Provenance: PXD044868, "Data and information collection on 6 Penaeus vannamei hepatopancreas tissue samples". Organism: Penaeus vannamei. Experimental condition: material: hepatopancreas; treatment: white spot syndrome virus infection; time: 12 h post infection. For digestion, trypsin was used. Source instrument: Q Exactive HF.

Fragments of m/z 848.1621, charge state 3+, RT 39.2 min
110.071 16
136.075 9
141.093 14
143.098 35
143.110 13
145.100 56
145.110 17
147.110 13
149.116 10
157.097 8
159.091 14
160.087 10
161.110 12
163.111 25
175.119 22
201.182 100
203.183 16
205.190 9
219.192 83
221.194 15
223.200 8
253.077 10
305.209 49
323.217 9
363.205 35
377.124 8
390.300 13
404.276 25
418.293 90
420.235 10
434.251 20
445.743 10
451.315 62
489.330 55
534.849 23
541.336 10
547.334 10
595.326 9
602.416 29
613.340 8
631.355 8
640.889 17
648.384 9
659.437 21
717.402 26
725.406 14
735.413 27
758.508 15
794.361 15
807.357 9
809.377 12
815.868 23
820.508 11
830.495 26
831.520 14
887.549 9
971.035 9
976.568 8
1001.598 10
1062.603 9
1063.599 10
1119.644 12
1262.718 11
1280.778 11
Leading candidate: [iTRAQ8plex]-LAIGVEGGFNPDANK[iTRAQ8plex]K[iTRAQ8plex] (confidence 0.99)
PTMs: an iTRAQ 8-plex tag on the N-terminus, an iTRAQ 8-plex tag on K15 and an iTRAQ 8-plex tag on K16
Elemental formula: C93[13C]21H188N29[15N]3O32
Calculated mass: 2541.4683 Da
Intensity explained: 28%
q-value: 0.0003
Neutral mass: 2541.464 Da
What each peak is:
451.315 y1
534.849 y4++
1280.778 y6
640.889 y6++
971.035 y13++
418.293 b1
489.330 b2
602.416 b3
659.437 b4
758.508 b5
887.549 b6
1001.598 b8
1262.718 b10
390.300 a1